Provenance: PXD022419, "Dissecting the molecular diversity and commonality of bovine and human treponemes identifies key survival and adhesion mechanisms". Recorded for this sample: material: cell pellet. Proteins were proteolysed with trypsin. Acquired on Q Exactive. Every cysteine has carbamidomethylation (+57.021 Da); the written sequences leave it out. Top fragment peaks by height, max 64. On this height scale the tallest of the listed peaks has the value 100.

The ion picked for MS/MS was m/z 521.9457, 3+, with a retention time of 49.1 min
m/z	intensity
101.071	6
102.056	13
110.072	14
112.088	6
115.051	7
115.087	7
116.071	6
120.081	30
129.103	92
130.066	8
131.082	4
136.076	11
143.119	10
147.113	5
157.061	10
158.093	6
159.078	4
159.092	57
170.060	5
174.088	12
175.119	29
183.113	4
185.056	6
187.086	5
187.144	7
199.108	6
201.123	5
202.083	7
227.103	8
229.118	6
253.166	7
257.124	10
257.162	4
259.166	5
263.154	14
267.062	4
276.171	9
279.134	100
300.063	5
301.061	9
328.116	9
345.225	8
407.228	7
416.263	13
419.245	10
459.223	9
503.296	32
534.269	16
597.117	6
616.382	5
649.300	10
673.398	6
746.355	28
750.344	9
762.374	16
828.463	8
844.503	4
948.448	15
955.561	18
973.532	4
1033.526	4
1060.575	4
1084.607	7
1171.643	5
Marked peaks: 102.056 -> a1, 112.088 -> immonium R-NH3, 120.081 -> immonium F, 158.093 -> y1-NH3, 175.119 -> y1, 257.162 -> y2-NH3, 345.225 -> y3, 416.263 -> y4, 503.296 -> y5, 534.269 -> b4, 616.382 -> y6, 673.398 -> y7, 762.374 -> b6, 948.448 -> b8
Candidate: ERFTLDEGLSAAVR - near certain, 99%
Formula: C67H110N20O23 | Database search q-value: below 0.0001 | Precursor neutral mass: 1562.815 Da | Order not shown by the fragments: E1-T4, L5-D6, A12-V13